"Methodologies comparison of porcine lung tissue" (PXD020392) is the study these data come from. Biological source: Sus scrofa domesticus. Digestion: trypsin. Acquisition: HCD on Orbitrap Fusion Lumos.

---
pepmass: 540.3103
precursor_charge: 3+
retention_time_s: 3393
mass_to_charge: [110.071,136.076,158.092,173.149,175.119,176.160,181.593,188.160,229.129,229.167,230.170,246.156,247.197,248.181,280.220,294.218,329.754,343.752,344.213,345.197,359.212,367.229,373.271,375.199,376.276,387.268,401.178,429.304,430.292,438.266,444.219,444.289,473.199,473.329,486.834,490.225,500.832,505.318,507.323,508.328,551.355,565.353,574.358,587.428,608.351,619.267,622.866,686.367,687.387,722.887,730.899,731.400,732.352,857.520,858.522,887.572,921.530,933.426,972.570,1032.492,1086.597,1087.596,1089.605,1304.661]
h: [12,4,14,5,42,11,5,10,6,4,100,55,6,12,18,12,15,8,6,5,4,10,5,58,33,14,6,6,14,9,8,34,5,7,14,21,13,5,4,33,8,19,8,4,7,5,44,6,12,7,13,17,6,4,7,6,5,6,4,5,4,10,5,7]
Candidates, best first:
* [TMT6plex]-K[TMT6plex]VSNLEN[Deamidated]EAR | 0.99
Modifications: a TMT 6/10/11-plex tag on the N-terminus, a TMT 6/10/11-plex tag on K1 and deamidation on N7; Chemical formula: C63[13C]8H121N17[15N]2O23; Calculated monoisotopic mass: 1617.9092 Da; Backbone bonds with an ion: 9 of 9; Precursor neutral mass: 1617.909 Da
Peak annotations:
175.119 → y(1)
246.156 → y(2)
375.199 → y(3)
490.225 → y(4)
619.267 → y(5)
732.352 → y(6)
933.426 → y(8)
1032.492 → y(9)
587.428 → b(1)
294.218 → b(1)++
343.752 → b(2)++
387.268 → b(3)++
887.572 → b(4)
444.289 → b(4)++
500.832 → b(5)++
565.353 → b(6)++
622.866 → b(7)++
687.387 → b(8)++
158.092 → y(1)-NH3
229.129 → y(2)-NH3
473.199 → y(4)-NH3
230.170 → whole tag